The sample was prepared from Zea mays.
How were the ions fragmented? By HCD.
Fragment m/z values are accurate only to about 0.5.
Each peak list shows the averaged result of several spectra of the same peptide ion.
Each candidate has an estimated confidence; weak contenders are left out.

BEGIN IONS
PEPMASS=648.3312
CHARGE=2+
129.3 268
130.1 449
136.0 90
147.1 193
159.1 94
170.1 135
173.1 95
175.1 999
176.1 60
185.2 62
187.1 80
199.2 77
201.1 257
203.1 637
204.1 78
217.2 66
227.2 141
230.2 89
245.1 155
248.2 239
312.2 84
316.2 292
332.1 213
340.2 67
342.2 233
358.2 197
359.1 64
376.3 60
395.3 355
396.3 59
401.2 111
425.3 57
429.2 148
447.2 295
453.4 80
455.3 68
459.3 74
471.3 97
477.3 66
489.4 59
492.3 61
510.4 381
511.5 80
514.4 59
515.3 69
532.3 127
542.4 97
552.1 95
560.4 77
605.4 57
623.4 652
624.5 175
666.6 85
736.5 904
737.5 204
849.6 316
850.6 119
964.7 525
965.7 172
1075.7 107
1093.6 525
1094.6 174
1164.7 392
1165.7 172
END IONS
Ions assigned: 130.1 = y1-NH3, 147.1 = y1, 175.1 = a2, 185.2 = b2-H2O, 203.1 = b2, 230.2 = y2-H2O, 248.2 = y2, 312.2 = y5^2, 332.1 = b3, 395.3 = y3, 396.3 = y3 isotope, 425.3 = y7^2, 429.2 = b4-H2O, 447.2 = b4, 492.3 = y4-H2O, 510.4 = y4, 511.5 = y4 isotope, 542.4 = b5-H2O, 560.4 = b5, 605.4 = y5-H2O, 623.4 = y5, 624.5 = y5 isotope, 736.5 = y6, 737.5 = y6 isotope, 849.6 = y7, 850.6 = y7 isotope, 964.7 = y8, 965.7 = y8 isotope, 1075.7 = y9-H2O, 1093.6 = y9, 1094.6 = y9 isotope, 1164.7 = y10, 1165.7 = y10 isotope
Assignment: MAEDIILDFTK
Posterior probability: 99%
Close rivals: nothing close
Molecular formula: C58H94N12O19S
Cleavages seen: 10 of 10
Order not fixed by the main ion series: none